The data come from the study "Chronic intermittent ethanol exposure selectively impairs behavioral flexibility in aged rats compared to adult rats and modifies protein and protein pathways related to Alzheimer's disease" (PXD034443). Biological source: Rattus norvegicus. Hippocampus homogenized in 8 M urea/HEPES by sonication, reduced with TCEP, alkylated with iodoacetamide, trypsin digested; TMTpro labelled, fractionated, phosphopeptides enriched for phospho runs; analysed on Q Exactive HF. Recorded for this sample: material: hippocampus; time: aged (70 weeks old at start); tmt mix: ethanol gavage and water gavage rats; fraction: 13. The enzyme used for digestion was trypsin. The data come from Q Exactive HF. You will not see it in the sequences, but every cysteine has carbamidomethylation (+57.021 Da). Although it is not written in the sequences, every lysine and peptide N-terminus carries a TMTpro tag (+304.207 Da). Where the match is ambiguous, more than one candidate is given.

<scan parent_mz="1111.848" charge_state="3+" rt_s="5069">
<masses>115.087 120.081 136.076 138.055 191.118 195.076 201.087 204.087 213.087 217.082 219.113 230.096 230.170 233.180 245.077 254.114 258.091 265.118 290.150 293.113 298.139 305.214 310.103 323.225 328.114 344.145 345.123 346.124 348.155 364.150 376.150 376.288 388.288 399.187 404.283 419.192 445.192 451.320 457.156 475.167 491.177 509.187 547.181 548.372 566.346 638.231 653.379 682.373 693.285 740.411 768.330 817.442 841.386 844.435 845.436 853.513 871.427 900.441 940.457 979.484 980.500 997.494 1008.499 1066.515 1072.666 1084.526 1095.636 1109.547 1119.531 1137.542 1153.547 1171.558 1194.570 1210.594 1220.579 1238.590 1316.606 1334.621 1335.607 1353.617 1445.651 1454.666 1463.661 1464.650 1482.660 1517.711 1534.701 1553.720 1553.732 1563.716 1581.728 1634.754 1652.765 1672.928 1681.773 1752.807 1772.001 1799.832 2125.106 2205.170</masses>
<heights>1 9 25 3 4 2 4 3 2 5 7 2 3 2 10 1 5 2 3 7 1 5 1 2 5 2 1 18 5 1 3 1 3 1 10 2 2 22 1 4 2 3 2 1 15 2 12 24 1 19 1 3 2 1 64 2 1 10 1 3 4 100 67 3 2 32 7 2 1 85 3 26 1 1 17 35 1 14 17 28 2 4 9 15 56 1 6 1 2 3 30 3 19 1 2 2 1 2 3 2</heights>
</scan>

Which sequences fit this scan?
1. VYDYYETDEVAFAEYSSPCSSDK: very high, 99%

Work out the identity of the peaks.
120.081 Imm-F
136.076 Imm-Y
191.118 internal-AF-CO
201.087 internal-AE
217.082 internal-TD
219.113 internal-AF
230.096 internal-PC-CO
245.077 internal-DE
258.091 internal-PC
265.118 internal-YE-CO
290.150 internal-AFA
293.113 internal-YE
305.214 cleaved tag
328.114 internal-ETD-H2O
344.145 internal-DEV
345.123 internal-SPC
346.124 internal-ETD
348.155 internal-FAE
364.150 internal-AEY
376.288 a1
404.283 b1
419.192 internal-AFAE
445.192 internal-TDEV
451.320 y1
475.167 internal-ETDE
509.187 internal-YETD
547.181 internal-PCSSD
566.346 y2
653.379 y3
682.373 b3
740.411 y4
817.442 a4
841.386 y12^2
845.436 b4
900.441 y5
979.484 y6-H2O
980.500 a5
997.494 y6
1008.499 b5
1066.515 y7-H2O
1084.526 y7
1109.547 a6
1119.531 b6-H2O
1137.542 b6
1153.547 y8-H2O
1171.558 y8
1210.594 a7
1220.579 b7-H2O
1238.590 b7
1316.606 y9-H2O
1334.621 y9
1335.607 b8-H2O
1353.617 b8
1445.651 y10-H2O
1454.666 a9
1463.661 y10
1464.650 b9-H2O
1482.660 b9
1534.701 y11
1553.732 a10
1563.716 b10-H2O
1581.728 b10
1634.754 b11-H2O
1652.765 b11
1681.773 y12
1752.807 y13
1799.832 b12

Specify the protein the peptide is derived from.
Murinoglobulin-1 (Mug1, Q03626), residues 1462 to 1484 (shared; other genes: 2).

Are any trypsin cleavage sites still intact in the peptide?
No, none.

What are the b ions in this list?
b1, b3, b4, b5, b6, b7, b8, b9, b10, b11 and b12.